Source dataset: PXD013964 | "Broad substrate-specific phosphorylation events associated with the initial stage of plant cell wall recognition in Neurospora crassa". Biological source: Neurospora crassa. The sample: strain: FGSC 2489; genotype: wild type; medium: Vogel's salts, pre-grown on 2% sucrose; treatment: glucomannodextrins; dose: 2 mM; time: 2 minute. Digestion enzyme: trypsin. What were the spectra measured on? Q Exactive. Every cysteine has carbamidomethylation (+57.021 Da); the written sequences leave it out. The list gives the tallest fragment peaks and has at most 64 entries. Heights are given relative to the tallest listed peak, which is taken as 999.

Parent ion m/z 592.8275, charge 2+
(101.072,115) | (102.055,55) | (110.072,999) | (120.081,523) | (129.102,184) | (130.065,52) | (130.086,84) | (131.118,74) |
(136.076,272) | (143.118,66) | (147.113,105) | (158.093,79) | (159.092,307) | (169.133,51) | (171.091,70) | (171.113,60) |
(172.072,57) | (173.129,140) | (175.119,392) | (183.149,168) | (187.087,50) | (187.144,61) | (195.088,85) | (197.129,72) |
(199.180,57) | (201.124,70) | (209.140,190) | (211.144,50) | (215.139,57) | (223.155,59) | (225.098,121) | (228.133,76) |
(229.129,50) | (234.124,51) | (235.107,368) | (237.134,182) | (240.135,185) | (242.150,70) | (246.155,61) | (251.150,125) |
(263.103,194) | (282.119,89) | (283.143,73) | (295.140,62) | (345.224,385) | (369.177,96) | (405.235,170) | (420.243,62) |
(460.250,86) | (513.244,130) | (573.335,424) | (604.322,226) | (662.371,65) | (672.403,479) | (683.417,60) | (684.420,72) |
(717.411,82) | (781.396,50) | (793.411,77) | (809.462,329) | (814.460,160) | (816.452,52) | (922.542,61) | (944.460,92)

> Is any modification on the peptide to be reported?
No, none to report.

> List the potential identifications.
DFIHVLDVAR
How sure: secure

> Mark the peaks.
175.119	y1+
246.155	y2+
345.224	y3+
460.250	y4+
573.335	y5+
672.403	y6+
809.462	y7+
405.235	y7++
922.542	y8+
263.103	b2+
513.244	b4+
158.093	y1-NH3+
229.129	y2-NH3+
235.107	a2+
143.118	internal VA-CO
171.113	internal VA
209.140	internal HV-CO
223.155	internal IH-CO
237.134	internal HV
251.150	internal IH
110.072	imm H
120.081	imm F